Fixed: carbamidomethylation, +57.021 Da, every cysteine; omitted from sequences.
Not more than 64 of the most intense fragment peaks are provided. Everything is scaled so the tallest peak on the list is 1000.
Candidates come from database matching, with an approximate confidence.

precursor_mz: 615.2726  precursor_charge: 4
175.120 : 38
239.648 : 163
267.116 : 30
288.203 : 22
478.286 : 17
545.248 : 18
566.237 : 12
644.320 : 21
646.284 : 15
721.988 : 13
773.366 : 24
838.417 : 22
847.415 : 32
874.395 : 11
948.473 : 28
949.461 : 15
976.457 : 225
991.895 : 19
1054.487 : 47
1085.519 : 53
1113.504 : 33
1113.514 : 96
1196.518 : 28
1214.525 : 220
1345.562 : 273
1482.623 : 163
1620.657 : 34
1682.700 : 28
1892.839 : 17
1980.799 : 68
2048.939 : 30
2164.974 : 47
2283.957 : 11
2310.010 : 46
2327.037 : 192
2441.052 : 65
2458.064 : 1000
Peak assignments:
y1	175.120
y3	478.286
y3++	239.648
y7	838.417
y9	1054.487
y10	1214.525
y11	1345.562
y12	1482.623
y14	1682.700
y16	1892.839
y17	2048.939
y18+++	721.988
y19	2327.037
b4	566.237
b7	847.415
b8	976.457
b9	1113.514
b13	1620.657
b17	1980.799
b19	2283.957
y10-H2O	1196.518
y19-NH3	2310.010
a2	267.116
a9	1085.519
precursor	2458.064
Candidates: {"MYDRPLAEHMCSETSGDFRR": "99%"}
Formula: C101H156N32O34S3
Monoisotopic mass: 2457.0624 Da
Error: -0.4 ppm
Matched intensity: 90%
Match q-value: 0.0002
Source protein: Annexin (LOC113501989, A0A7E5WFF1)
Order not fixed by the main ion series: P5-L6, S12-E13, T14-D17, F18-R19

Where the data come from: The study's record names Spodoptera frugiperda and Trichoplusia ni. Recorded for this sample: strain: High Five; material: cells; extract: tryptic peptides, high pH reversed-phase prefractionated; method: MaxQuant Andromeda peak list, HCD FTMS. Peptides were produced with trypsin as the protease. The peak lists were processed by MaxQuant, which moves fragments of known charge to their 1+ m/z.